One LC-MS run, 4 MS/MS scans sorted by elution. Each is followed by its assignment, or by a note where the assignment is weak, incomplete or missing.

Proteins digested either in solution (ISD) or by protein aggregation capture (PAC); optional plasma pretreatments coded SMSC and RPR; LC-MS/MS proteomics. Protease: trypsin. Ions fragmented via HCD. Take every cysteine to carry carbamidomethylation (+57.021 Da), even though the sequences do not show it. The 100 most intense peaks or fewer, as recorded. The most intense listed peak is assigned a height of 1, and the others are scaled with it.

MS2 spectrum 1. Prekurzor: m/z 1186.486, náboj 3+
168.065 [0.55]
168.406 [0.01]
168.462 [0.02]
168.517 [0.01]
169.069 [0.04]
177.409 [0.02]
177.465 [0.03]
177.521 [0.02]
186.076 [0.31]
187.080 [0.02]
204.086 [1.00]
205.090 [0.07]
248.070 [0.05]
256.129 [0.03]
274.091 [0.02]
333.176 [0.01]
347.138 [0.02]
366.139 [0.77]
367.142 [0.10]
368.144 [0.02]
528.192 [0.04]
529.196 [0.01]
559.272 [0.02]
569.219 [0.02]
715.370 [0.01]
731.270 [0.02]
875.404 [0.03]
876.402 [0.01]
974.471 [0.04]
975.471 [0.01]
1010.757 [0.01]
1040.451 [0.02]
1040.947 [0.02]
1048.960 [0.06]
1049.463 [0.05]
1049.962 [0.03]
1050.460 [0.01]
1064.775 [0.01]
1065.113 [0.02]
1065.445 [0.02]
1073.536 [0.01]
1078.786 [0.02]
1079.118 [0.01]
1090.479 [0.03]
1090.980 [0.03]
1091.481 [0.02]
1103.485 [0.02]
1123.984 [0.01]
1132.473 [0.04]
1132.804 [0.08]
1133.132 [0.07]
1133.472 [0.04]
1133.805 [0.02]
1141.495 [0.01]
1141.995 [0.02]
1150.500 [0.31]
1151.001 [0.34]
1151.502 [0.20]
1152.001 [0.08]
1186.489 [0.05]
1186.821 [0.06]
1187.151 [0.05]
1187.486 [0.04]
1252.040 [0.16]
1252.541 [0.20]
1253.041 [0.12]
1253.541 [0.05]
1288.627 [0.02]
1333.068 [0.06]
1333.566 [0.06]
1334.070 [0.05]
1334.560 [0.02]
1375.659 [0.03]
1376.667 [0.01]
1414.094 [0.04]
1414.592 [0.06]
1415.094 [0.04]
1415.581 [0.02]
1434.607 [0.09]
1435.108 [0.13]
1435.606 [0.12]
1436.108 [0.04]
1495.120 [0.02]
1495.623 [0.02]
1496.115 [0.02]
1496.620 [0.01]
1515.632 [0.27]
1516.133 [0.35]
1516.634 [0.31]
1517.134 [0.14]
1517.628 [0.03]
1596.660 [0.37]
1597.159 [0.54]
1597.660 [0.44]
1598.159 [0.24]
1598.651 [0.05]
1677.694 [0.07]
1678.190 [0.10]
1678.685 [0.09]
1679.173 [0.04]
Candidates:
1. SCVCTN[+1460.5288]SSQVVCRPEEGK	0.90
What each peak is:
168.065,oxonium HexNAc-2H2O
186.076,oxonium HexNAc-H2O
187.080,oxonium HexNAc-H2O M+1
204.086,oxonium HexNAc
205.090,oxonium HexNAc M+1
248.070,b(2)
333.176,y(3)
347.138,b(3)
366.139,oxonium HexHexNAc
367.142,oxonium HexHexNAc M+1
368.144,oxonium HexHexNAc M+2
528.192,oxonium Hex2HexNAc
529.196,oxonium Hex2HexNAc M+1
559.272,y(5)
715.370,y(6)
875.404,y(7)
876.402,y(7) M+1
974.471,y(8)
975.471,y(8) M+1
1048.960,Y0^2+
1049.463,Y0^2+ M+1
1049.962,Y0^2+ M+2
1050.460,Y0^2+ M+3
1073.536,y(9)
1150.500,Y1^2+
1151.001,Y1^2+ M+1
1151.502,Y1^2+ M+2
1152.001,Y1^2+ M+3
1186.489,precursor^3+
1186.821,precursor^3+ M+1
1187.151,precursor^3+ M+2
1187.486,precursor^3+ M+3
1252.040,Y2^2+
1252.541,Y2^2+ M+1
1253.041,Y2^2+ M+2
1253.541,Y2^2+ M+3
1288.627,y(11)
1333.068,Y3^2+
1333.566,Y3^2+ M+1
1334.070,Y3^2+ M+2
1334.560,Y3^2+ M+3
1375.659,y(12)
1376.667,y(12) M+1
1414.094,Y4^2+
1414.592,Y4^2+ M+1
1415.094,Y4^2+ M+2
1495.120,Y5^2+
1495.623,Y5^2+ M+1
1496.115,Y5^2+ M+2
1496.620,Y5^2+ M+3

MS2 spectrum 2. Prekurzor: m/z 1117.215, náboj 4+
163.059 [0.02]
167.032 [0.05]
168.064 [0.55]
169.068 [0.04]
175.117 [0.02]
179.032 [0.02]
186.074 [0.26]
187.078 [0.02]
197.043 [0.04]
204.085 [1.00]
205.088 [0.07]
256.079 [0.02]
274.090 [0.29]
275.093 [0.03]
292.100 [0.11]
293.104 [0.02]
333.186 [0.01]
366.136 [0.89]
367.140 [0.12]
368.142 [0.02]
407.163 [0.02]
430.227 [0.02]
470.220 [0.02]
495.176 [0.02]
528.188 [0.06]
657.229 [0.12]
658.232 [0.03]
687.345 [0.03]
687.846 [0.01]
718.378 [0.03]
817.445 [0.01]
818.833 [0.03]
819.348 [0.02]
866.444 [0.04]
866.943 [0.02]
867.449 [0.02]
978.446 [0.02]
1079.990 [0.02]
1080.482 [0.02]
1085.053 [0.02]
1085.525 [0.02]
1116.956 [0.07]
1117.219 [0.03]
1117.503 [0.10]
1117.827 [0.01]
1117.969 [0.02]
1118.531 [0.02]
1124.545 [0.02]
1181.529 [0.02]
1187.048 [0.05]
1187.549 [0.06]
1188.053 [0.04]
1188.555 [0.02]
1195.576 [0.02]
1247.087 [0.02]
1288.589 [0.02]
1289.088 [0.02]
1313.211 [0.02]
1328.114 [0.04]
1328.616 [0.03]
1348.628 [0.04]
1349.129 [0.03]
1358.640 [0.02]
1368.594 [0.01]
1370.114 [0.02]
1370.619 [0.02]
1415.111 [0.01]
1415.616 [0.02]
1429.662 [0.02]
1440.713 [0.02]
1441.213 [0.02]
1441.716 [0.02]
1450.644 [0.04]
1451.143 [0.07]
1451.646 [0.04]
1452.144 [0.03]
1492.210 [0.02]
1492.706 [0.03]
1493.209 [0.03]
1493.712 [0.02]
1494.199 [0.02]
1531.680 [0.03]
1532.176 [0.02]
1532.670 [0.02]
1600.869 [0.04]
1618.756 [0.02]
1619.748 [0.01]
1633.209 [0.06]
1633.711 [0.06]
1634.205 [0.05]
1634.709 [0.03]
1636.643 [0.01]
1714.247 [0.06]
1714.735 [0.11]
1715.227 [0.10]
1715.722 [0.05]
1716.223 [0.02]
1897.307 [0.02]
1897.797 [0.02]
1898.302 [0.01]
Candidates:
1. ITPNNNGTYACFVSNLATGR plus an N-glycan near 2296 Da; its composition is open	0.90
What each peak is:
168.064,oxonium HexNAc-2H2O
169.068,oxonium HexNAc-2H2O M+1
175.117,y(1)
186.074,oxonium HexNAc-H2O
187.078,oxonium HexNAc-H2O M+1
204.085,oxonium HexNAc
205.088,oxonium HexNAc M+1
333.186,y(3)
366.136,oxonium HexHexNAc
367.140,oxonium HexHexNAc M+1
368.142,oxonium HexHexNAc M+2
528.188,oxonium Hex2HexNAc
718.378,y(7)
817.445,y(8)
978.446,y(18)^2+
1124.545,y(10)
1187.048,Y1^2+
1187.549,Y1^2+ M+1
1188.053,Y1^2+ M+2
1188.555,Y1^2+ M+3
1195.576,y(11)
1288.589,Y2^2+
1289.088,Y2^2+ M+1
1358.640,y(12)
1450.644,Y4^2+
1451.143,Y4^2+ M+1
1451.646,Y4^2+ M+2
1452.144,Y4^2+ M+3
1531.680,Y5^2+
1532.176,Y5^2+ M+1
1532.670,Y5^2+ M+2

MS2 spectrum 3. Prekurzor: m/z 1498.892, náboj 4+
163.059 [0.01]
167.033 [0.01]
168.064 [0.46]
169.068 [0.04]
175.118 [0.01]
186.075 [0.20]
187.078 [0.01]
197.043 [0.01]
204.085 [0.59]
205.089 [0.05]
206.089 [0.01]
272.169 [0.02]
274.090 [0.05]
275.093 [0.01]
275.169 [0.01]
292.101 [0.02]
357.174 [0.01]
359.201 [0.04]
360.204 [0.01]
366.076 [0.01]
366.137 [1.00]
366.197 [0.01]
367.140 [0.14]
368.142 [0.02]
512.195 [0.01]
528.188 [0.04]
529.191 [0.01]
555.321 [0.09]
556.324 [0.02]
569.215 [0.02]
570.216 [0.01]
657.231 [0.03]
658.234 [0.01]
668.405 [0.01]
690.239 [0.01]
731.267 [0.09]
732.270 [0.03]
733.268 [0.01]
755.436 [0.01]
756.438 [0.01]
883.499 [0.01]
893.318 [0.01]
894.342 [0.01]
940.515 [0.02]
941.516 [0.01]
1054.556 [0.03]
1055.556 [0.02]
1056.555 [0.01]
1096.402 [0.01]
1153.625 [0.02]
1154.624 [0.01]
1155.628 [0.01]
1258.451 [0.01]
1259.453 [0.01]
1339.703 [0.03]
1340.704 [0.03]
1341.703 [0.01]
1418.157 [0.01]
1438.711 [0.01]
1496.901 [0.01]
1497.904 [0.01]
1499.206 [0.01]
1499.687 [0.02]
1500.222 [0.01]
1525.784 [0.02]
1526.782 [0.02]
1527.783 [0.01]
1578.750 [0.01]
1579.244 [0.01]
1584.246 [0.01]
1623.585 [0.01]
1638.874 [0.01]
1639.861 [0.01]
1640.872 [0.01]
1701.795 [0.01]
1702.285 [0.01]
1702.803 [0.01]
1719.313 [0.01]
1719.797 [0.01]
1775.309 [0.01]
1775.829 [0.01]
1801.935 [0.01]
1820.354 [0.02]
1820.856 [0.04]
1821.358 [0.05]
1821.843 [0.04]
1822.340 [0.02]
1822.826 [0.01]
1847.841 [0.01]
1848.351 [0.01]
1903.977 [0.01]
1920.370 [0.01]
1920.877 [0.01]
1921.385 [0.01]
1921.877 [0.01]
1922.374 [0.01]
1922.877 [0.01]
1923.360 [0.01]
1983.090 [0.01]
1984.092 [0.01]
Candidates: no reliable match

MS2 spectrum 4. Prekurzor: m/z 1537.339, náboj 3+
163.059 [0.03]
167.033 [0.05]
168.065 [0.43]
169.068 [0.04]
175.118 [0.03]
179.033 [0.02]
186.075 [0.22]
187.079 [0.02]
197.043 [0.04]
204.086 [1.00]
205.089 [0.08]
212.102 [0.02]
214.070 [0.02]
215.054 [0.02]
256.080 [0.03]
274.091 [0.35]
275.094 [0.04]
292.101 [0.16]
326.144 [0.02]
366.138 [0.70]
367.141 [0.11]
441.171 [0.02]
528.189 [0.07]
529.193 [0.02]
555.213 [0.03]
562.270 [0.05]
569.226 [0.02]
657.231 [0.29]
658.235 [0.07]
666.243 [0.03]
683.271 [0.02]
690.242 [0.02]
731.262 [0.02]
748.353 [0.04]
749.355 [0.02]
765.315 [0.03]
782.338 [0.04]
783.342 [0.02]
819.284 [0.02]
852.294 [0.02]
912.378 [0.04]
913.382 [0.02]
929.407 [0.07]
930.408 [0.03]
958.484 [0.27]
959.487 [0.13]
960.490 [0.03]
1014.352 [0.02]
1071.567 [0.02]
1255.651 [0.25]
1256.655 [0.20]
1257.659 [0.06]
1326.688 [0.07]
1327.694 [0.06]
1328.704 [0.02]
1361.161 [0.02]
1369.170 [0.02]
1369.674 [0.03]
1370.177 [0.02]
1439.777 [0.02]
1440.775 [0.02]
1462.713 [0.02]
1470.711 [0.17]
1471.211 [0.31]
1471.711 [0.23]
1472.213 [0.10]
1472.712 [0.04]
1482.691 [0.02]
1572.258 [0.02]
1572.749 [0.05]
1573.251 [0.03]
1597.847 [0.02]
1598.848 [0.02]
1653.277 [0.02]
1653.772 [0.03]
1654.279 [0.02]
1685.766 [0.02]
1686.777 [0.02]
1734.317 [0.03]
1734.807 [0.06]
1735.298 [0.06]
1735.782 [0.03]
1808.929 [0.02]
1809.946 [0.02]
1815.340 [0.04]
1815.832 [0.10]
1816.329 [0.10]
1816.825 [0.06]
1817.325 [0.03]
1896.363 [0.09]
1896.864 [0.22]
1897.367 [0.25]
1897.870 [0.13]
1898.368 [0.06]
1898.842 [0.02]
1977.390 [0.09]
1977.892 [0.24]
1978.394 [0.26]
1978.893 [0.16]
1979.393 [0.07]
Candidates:
1. NPNNDQVFPN[+1872.6505]GTLAPSIPIWGGSWR	0.90
What each peak is:
168.065,oxonium HexNAc-2H2O
169.068,oxonium HexNAc-2H2O M+1
175.118,y(1)
186.075,oxonium HexNAc-H2O
187.079,oxonium HexNAc-H2O M+1
204.086,oxonium HexNAc
205.089,oxonium HexNAc M+1
212.102,b(2)
274.091,oxonium NeuAc-H2O
275.094,oxonium NeuAc-H2O M+1
292.101,oxonium NeuAc
326.144,b(3)
366.138,oxonium HexHexNAc
367.141,oxonium HexHexNAc M+1
441.171,internal PNND
528.189,oxonium Hex2HexNAc
529.193,oxonium Hex2HexNAc M+1
555.213,b(5)
562.270,y(5)
569.226,internal PNNDQ
657.231,oxonium HexHexNAcNeuAc
658.235,oxonium HexHexNAcNeuAc M+1
666.243,b(6)-17
683.271,b(6)
748.353,y(6)
749.355,y(6) M+1
765.315,b(7)-17
782.338,b(7)
783.342,b(7) M+1
912.378,b(8)-17
913.382,b(8)-17 M+1
929.407,b(8)
930.408,b(8) M+1
958.484,y(8)
959.487,y(8) M+1
960.490,y(8) M+2
1071.567,y(9)
1255.651,y(11)
1256.655,y(11) M+1
1257.659,y(11) M+2
1326.688,y(12)
1327.694,y(12) M+1
1328.704,y(12) M+2
1369.170,Y0^2+
1369.674,Y0^2+ M+1
1370.177,Y0^2+ M+2
1439.777,y(13)
1440.775,y(13) M+1
1470.711,Y1^2+
1471.211,Y1^2+ M+1
1471.711,Y1^2+ M+2
1472.213,Y1^2+ M+3
1482.691,b(14)
1572.258,Y2^2+
1572.749,Y2^2+ M+1
1573.251,Y2^2+ M+2
1597.847,y(15)
1598.848,y(15) M+1
1653.277,Y3^2+
1653.772,Y3^2+ M+1
1654.279,Y3^2+ M+2
1808.929,y(17)
1809.946,y(17) M+1
1815.340,Y5^2+
1815.832,Y5^2+ M+1
1816.329,Y5^2+ M+2
1816.825,Y5^2+ M+3